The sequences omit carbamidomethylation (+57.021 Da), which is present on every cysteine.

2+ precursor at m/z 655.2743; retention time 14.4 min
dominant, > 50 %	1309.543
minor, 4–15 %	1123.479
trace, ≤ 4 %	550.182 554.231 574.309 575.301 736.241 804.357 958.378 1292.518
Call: GEFGDDDEGGRR, probable
Molecular formula: C51H76N18O23 | Matched intensity: 92% | Bond coverage: 3 of 11 | Taxon: Caulobacter vibrioides | Precursor neutral mass: 1308.534 Da | Residues whose order the peaks leave open: G1-E2, F3-D5, E8-R12
Fragment ions: 574.309 [y5], 736.241 [b7], 804.357 [y7], 1123.479 [y10], 1309.543 [parent]

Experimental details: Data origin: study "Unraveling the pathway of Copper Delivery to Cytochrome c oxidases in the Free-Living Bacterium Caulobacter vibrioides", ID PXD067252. The sample is from Caulobacter vibrioides NA1000. Sample details: strain: NA1000; material: whole cells. Proteolysis was carried out with trypsin. Instrument used: timsTOF Pro.